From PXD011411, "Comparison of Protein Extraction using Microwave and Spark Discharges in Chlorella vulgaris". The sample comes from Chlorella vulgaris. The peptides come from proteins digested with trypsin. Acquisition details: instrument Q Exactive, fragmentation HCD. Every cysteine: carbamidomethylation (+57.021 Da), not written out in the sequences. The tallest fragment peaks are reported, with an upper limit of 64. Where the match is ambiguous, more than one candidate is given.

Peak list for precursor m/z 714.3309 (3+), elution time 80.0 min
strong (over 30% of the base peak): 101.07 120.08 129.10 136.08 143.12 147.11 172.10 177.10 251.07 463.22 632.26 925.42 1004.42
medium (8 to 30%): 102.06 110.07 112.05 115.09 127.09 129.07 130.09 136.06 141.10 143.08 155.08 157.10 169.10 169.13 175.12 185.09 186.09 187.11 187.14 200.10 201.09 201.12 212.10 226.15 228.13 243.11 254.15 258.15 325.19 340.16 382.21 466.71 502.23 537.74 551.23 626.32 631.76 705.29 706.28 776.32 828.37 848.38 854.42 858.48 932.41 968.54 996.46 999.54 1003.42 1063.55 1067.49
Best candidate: FDNAQEAVGAAAAPSDTFSSGK [0.90]
Modified residues: none
Formula: C91H137N25O35
Error: -0.0 ppm
Backbone bonds with an ion: 9 of 21
Order not shown by the fragments: F1-E6, V8-G9, S15-D16, T17-G21
Assigned peaks: immonium Q at 101.07, immonium E at 102.06, immonium F at 120.08, y1-H2O at 129.10, y1-NH3 at 130.09, y1 at 147.11, y2-NH3 at 187.11, internal GAA at 200.10, internal AVG at 228.13, y9(2+) at 463.22, y6 at 626.32, b6 at 705.29, b7 at 776.32, y8 at 828.37, y9 at 925.42, b9 at 932.41, y10 at 996.46, y11 at 1067.49